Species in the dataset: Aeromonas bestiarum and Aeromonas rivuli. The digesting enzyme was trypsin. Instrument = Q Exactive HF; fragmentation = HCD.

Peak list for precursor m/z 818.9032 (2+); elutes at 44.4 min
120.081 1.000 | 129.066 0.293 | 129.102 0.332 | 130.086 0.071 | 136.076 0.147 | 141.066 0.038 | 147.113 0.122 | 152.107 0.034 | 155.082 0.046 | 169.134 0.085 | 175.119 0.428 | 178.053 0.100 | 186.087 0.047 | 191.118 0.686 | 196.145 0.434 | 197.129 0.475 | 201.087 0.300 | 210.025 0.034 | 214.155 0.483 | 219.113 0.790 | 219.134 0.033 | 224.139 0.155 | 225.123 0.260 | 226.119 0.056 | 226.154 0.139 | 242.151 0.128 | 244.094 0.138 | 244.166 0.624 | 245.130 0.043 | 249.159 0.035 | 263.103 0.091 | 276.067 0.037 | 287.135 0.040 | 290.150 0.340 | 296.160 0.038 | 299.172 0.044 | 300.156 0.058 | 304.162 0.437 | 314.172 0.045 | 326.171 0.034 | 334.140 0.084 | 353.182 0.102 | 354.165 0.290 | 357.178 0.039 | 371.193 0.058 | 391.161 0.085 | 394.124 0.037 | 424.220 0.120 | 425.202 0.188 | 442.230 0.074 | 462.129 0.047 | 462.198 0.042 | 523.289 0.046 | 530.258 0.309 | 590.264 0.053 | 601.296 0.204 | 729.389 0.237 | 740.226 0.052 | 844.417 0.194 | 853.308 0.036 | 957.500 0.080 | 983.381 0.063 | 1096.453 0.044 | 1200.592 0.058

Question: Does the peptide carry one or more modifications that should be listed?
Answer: Modifications to report: none.

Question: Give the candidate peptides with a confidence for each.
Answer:
1) AFAFDQIDKAPEER (prob. 99%)

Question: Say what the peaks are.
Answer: 175.119 y1+; 304.162 y2+; 530.258 y4+; 601.296 y5+; 729.389 y6+; 844.417 y7+; 957.500 y8+; 1200.592 y10+; 219.113 b2+; 290.150 b3+; 287.135 y2-NH3+; 191.118 a2+; 214.155 internal-QI-CO; 242.151 internal-QI; 244.094 internal-DQ; 263.103 internal-FD; 334.140 internal-AFD; 357.178 internal-DQI; 391.161 internal-FDQ; 462.198 internal-AFDQ; 120.081 immonium F

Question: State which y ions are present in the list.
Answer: y1, y2, y4, y5, y6, y7, y8 and y10.

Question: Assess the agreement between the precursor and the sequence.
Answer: The calculated m/z comes out at 818.9019, for an error of +1.6 ppm.

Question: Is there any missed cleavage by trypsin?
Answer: missed=1; after K9.